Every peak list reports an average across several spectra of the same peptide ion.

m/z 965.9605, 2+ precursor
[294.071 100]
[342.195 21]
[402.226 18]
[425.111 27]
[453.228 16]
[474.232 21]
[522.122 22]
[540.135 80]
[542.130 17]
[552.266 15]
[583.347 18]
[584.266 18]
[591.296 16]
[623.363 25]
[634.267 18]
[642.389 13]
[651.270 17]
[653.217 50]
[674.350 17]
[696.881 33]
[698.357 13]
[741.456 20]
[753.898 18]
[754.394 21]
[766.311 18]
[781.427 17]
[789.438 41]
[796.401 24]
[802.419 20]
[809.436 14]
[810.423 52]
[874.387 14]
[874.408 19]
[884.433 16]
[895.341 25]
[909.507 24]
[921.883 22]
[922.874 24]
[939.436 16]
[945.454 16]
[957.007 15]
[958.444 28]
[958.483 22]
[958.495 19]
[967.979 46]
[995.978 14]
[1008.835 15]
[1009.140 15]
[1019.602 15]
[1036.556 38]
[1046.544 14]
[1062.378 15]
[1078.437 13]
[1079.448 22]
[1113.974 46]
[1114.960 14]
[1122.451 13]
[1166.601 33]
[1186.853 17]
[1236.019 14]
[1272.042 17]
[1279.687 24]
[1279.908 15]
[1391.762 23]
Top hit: ILPEGIGEVQEIIDMC(cam)D
Reliability: 99%
Modifications: carbamidomethylation on C16
Elemental formula: C82H135N19O30S2
Calculated monoisotopic mass: 1929.9064 Da
Cleavages seen: 8 of 16
Residues the ladder does not order: I1-I6, G7-E8, V9-Q10, C16-D17
Fragment matches:
- 294.071: y2
- 425.111: y3
- 540.135: y4
- 653.217: y5
- 766.311: y6
- 895.341: y7
- 1122.451: y9
- 623.363: b6
- 809.436: b8
- 1036.556: b10
- 1391.762: b13
- 522.122: y4-H2O
- 781.427: a8
- 342.195: IID internal

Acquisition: Taxon: Zea mays. Precursors were fragmented using CID.